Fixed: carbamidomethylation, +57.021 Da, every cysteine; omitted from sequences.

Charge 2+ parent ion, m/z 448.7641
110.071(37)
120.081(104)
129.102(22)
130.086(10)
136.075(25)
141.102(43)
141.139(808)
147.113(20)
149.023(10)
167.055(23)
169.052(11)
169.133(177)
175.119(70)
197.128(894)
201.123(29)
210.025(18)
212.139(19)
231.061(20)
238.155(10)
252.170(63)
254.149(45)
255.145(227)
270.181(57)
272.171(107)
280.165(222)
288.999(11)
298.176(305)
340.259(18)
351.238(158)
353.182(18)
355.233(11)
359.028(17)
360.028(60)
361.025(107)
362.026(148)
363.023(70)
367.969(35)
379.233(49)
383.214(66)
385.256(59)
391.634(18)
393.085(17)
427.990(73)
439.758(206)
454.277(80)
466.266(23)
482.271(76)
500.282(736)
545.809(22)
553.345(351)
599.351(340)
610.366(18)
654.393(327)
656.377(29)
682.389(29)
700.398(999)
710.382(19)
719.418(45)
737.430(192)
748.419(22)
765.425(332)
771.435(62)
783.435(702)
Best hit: LSPVIS[Formyl]PR 85%
Mods: formylation on S6
Monoisotopic mass: 895.5127 Da
Precursor error: +1.0 ppm
Backbone bonds with an ion: 6 of 7
Neutral mass: 895.514 Da
Explained peaks: 175.119 [y1], 201.123 [b2], 255.145 [y2-NH3], 270.181 [a3], 272.171 [y2], 280.165 [b3-H2O], 298.176 [b3], 379.233 [b4-H2O], 383.214 [y7-H2O(2+)], 439.758 [p-H2O(2+)], 482.271 [y4-H2O], 500.282 [y4], 599.351 [y5], 765.425 [y7-H2O], 783.435 [y7]

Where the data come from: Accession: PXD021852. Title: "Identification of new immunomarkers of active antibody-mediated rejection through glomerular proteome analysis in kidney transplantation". organism=Homo sapiens. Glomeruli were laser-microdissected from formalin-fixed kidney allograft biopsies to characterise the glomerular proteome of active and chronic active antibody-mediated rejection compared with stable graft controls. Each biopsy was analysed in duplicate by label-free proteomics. Sample details: material: laser-microdissected glomeruli from FFPE kidney allograft biopsy. The digestion used trypsin. The peptides were measured on Orbitrap Fusion Lumos.